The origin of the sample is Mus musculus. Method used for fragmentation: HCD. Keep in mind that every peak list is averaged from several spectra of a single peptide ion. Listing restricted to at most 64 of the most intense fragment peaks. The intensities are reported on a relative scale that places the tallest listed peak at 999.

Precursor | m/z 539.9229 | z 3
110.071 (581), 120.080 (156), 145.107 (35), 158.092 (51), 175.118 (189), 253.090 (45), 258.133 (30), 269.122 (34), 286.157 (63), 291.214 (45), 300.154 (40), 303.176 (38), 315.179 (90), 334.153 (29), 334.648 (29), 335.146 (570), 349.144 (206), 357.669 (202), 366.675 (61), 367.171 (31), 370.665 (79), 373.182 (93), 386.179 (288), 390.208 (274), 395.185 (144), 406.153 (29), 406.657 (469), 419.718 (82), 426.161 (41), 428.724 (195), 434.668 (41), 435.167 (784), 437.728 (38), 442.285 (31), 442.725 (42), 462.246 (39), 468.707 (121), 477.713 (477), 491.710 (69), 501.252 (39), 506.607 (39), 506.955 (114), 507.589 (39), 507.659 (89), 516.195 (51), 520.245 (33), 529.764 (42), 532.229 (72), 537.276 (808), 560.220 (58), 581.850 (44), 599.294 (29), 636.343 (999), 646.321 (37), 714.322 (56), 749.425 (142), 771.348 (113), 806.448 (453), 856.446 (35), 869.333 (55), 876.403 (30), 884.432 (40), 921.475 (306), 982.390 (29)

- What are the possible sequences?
  (+144.10)-S(+79.97)TFHDGIVFSQR (fairly confident, 85%); alternatively (+144.10)-ST(+79.97)FHDGIVFSQR (doubtful, 15%)
These differ only in where the modification sits.

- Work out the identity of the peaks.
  {"y(1)": 175.118, "y(2)": 303.176, "y(3)": 390.208, "y(4)": 537.276, "y(5)": 636.343, "y(6)": 749.425, "y(7)": 806.448, "y(8)": 921.475, "b(3)": 560.220, "b(4)^2": 349.144, "b(5)^2": 406.657, "b(6)": 869.333, "b(6)^2": 435.167, "b(7)^2": 491.710, "y(1)-17": 158.092, "y(3)-17": 373.182, "y(4)-17": 520.245, "b(2)-98": 315.179, "b(3)-98": 462.246, "b(4)-98^2": 300.154, "b(5)-98": 714.322, "b(5)-98^2": 357.669, "b(6)-98": 771.348, "b(6)-98^2": 386.179, "b(6)-18^2": 426.161, "b(7)-98": 884.432, "b(7)-98^2": 442.725, "a(3)": 532.229, "internal HD": 253.090, "immonium H": 110.071, "immonium F": 120.080, "intact tag": 145.107}

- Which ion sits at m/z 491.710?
  The ion b(7)^2 gives the peak at m/z 491.710; it corresponds to the first 7 residues (STFHDGI), charge 2+.